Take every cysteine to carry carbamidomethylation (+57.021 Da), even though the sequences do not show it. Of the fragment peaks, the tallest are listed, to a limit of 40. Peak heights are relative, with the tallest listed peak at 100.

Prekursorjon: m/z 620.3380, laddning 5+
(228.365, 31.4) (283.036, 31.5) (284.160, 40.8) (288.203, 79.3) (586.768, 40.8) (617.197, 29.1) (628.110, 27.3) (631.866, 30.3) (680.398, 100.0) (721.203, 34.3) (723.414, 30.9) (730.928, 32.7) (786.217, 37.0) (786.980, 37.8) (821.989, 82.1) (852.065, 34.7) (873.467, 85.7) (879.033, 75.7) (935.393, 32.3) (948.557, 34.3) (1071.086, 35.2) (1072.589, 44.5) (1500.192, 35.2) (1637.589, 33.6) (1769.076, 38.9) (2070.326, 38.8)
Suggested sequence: SPVPVSDYLSCHLALVPAHAIVTRPEIR - tentative
Neutral mass: 3096.654 Da
Fragment matches:
284.16 b3+
288.20 y2+
631.87 y11++
680.40 y12++
821.99 y15++
873.47 y23+++

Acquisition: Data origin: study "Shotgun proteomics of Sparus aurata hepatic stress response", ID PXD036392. Sample: Sparus aurata. Label-free shotgun proteomics of gilthead seabream liver to characterise the hepatic stress response. Three separate trials (overcrowding, repeated net handling with air exposure, and hypoxia) each compared a control group with a challenged group in triplicate tanks, with two fish sampled per tank. Sample conditions: material: liver; trial: net handling; time: 45 days. Proteolysis: trypsin. Acquired on Q Exactive.